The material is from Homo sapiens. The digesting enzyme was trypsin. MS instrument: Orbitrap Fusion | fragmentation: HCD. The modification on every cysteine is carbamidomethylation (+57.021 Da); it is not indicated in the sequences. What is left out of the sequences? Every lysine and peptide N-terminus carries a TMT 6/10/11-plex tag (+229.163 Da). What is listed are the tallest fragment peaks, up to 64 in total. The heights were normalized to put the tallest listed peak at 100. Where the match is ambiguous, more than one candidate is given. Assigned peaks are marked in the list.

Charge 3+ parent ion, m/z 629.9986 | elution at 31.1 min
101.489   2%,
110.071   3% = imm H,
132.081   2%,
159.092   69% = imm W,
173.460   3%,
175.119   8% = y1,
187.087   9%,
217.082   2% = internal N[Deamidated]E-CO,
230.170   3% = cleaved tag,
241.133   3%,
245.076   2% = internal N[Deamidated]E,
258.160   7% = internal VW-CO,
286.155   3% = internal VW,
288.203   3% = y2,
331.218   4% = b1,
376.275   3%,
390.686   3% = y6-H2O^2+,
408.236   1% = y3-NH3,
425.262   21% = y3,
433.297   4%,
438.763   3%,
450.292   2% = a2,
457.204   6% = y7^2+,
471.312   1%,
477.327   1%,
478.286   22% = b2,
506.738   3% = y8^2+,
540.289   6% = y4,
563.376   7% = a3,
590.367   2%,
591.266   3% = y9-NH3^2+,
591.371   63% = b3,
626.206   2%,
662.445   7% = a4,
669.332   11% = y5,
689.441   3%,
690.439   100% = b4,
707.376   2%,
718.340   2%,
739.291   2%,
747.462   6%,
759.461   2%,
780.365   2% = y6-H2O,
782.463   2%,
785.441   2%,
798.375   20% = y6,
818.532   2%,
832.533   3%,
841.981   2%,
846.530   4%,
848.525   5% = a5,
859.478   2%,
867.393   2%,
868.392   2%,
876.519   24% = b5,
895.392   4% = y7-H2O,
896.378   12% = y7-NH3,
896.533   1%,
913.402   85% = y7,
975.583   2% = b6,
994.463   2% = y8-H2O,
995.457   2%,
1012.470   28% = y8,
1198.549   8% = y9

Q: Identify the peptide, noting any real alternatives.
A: TFLVWVN[Deamidated]EEDHLR
ID confidence: 99%